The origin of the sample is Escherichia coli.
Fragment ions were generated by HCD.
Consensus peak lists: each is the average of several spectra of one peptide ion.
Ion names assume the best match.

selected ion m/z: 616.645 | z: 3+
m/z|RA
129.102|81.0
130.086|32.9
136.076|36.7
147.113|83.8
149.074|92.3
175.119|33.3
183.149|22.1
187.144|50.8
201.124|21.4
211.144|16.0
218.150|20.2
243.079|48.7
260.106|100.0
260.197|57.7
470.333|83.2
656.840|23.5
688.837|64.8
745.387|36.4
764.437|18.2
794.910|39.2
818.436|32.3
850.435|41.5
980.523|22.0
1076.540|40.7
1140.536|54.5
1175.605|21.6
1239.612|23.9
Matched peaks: y1 at 147.113; y2 at 260.197; y3^2+ at 187.144; y4 at 470.333; y6 at 764.437; y9 at 1140.536; y10 at 1239.612; y11^2+ at 688.837; y12^2+ at 745.387; y13^2+ at 794.910; b2 at 260.106; y1-H2O at 129.102; y1-NH3 at 130.086; y9-CH4SO at 1076.540; y10-CH4SO at 1175.605; y11-CH4SO^2+ at 656.840; b2-NH3 at 243.079; int PL-CO at 183.149; int PL at 211.144
Likeliest peptide: MQVLHVC[+57.0215]SEM[+15.9949]FPLLK
Confidence: confident
Other possibilities: -
PTMs: carbamidomethylation on C7 and oxidation on M10
Calculated monoisotopic mass: 1846.9144 Da
Species: Escherichia coli